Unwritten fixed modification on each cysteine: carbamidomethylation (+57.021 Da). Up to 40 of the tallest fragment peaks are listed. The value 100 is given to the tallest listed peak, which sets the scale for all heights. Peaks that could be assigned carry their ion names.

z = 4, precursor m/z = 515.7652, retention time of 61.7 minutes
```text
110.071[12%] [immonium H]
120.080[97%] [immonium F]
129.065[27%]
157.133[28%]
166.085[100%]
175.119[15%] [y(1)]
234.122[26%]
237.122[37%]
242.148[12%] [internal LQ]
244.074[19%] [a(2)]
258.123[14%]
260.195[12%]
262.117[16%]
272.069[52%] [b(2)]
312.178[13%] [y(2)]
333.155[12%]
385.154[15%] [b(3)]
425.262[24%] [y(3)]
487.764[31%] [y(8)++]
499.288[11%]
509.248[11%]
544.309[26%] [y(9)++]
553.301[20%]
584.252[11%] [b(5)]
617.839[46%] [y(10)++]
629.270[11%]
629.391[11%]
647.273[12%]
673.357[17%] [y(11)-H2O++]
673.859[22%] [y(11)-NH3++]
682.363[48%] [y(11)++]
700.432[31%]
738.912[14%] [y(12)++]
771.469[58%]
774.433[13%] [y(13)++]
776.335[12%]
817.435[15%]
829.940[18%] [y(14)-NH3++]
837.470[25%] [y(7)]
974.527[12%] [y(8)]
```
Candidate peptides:
#1 (-18.01)-ECLQALEFLHANQVIHR - more likely than not, 70%
#2 another sequence or form - less likely, 30%
Precursor neutral mass: 2059.032 Da

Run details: This one is from Homo sapiens. Sample details: material: colon biopsy tissue; clinical group: severe ulcerative colitis; treatment: none (no infliximab history). Proteins were subjected to digestion with trypsin. MS/MS on Orbitrap Exploris 480, fragmentation by HCD.